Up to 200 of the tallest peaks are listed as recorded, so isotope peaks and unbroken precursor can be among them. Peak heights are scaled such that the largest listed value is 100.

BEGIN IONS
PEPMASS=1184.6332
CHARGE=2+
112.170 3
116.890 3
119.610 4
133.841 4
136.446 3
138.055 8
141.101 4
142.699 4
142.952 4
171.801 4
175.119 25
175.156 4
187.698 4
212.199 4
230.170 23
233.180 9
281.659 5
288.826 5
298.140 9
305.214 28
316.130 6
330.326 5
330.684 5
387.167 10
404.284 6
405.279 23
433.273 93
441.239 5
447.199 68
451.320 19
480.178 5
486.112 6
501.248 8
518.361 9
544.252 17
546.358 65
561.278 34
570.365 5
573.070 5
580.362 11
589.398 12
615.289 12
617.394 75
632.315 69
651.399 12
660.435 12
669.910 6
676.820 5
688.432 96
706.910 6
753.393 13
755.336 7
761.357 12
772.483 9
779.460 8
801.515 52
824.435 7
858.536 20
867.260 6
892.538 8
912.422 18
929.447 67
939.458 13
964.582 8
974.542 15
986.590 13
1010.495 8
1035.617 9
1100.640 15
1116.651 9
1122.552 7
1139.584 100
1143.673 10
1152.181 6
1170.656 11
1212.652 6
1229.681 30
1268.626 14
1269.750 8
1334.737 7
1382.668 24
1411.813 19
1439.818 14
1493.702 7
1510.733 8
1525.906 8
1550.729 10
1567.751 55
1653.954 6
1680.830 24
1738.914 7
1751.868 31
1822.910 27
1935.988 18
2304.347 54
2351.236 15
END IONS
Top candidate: (+304.21)-QLAALGQNEPLPAEAPW(+31.99)AR (confidence 0.85); other (confidence 0.15)
Mods: a TMTpro tag on the N-terminus and dioxidation on W17; Chemical formula: C99[13C]7H167N27[15N]2O32; Bond coverage: 14 of 18; Source protein: Rho guanine nucleotide exchange factor 2 (Arhgef2, Q60875); Protein positions: 858-876; Precursor neutral mass: 2367.252 Da
Fragment matches: y1 = 175.12; internal-PAE = 298.14; cleaved tag = 305.21; internal-PW(+31.99) = 316.13; internal-APW(+31.99) = 387.17; a1 = 405.28; b1 = 433.27; y3-NH3 = 447.20; a2 = 518.36; y4-NH3 = 544.25; b2 = 546.36; y4 = 561.28; a3 = 589.40; y5-NH3 = 615.29; b3 = 617.39; y5 = 632.32; a4 = 660.44; b4 = 688.43; y6 = 761.36; b5 = 801.52; b6 = 858.54; y8-NH3 = 912.42; y8 = 929.45; b7 = 986.59; b8 = 1100.64; y10-NH3 = 1122.55; y10 = 1139.58; b9-NH3 = 1212.65; b9 = 1229.68; y11 = 1268.63; y12 = 1382.67; a11 = 1411.81; b11 = 1439.82; y13-NH3 = 1493.70; y13 = 1510.73; y14-NH3 = 1550.73; y14 = 1567.75; y15 = 1680.83; y16 = 1751.87; y17 = 1822.91; y18 = 1935.99

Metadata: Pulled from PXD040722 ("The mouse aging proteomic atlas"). The sample material stems from Mus musculus. Conditions of this sample: strain: C57BL/6J; genotype: wild type; mixed in run: ages 6, 15, 24 and 30 months. The digestion used trypsin. The peptides were measured on Orbitrap Fusion Lumos.